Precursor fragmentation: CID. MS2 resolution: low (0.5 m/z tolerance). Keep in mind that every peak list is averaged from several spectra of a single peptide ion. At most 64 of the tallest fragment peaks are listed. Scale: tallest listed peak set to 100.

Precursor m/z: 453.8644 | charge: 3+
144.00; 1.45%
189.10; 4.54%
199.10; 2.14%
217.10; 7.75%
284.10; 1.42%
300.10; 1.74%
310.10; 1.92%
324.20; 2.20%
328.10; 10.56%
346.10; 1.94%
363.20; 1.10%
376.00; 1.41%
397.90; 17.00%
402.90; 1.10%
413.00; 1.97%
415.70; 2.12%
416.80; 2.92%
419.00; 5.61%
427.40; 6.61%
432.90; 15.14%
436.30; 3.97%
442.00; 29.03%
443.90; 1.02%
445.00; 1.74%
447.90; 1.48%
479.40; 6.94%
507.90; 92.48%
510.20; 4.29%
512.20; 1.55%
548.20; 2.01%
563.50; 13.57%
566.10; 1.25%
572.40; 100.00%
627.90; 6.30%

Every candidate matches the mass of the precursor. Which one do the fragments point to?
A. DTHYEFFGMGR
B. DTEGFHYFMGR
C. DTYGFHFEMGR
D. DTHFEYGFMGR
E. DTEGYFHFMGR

Choice E (DTEGYFHFMGR). Match counts for b and y ions: 4 for A, 8 for B, 3 for C, 5 for D and 11 for E.

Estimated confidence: 99%
Assigned peaks: y9 2+ (572.40); y8 2+ (507.90); y6 2+ (397.90); y9-H2O 2+ (563.50); b3-H2O (328.10); b2 (217.10); y7 2+ (479.40); a2 (189.10); y4 (510.20); b7-H2O 2+ (416.80); y5 2+ (324.20); b2-H2O (199.10); y10 3+ (415.70); b5-H2O (548.20)